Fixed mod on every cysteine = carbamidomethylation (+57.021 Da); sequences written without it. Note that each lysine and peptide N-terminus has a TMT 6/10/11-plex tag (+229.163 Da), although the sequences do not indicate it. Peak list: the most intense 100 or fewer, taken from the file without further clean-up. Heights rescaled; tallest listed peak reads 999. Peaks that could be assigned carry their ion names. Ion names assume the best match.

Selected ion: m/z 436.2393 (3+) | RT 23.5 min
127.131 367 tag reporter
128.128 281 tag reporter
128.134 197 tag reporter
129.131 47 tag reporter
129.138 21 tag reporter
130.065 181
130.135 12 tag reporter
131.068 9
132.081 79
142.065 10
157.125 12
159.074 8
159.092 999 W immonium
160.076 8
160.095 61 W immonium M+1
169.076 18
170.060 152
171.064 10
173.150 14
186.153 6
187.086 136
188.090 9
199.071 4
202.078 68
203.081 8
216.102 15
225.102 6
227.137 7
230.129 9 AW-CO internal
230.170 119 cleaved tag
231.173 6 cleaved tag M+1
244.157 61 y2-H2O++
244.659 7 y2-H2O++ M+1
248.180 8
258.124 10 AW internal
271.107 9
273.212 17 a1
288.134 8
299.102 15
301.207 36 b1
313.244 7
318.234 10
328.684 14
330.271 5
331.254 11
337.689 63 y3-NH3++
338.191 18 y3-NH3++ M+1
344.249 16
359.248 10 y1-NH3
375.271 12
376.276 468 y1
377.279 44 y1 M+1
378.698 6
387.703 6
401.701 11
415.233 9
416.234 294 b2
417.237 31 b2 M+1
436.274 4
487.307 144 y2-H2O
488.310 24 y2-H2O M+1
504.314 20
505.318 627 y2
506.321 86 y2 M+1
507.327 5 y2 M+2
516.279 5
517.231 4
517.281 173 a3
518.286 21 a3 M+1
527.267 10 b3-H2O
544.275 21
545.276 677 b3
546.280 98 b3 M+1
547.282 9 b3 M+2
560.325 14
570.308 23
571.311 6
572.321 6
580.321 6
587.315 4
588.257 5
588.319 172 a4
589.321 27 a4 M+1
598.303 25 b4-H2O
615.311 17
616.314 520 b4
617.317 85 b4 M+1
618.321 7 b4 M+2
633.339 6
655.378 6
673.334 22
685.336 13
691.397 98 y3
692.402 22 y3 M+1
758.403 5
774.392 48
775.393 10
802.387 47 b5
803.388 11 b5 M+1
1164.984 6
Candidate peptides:
  ADEAWEK: 99%
Mods: only the fixed ones | Molecular formula: C53[13C]8H93N11[15N]2O18 | Mass error: -0.8 ppm | Matched intensity: 84% | Backbone bonds with an ion: 6 of 6

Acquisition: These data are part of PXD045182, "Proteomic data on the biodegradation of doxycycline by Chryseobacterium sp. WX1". The sample was sourced from Chryseobacterium sp. P567. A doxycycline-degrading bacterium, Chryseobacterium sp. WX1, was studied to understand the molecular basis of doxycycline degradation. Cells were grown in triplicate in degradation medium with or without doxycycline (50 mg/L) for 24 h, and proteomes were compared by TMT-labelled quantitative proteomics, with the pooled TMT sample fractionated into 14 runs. Experimental condition: strain: WX1; material: cells; time: 24 h; medium: doxycycline degradation medium. Protease for the digest: trypsin. The instrument was Orbitrap Exploris 480, and the fragmentation method was HCD.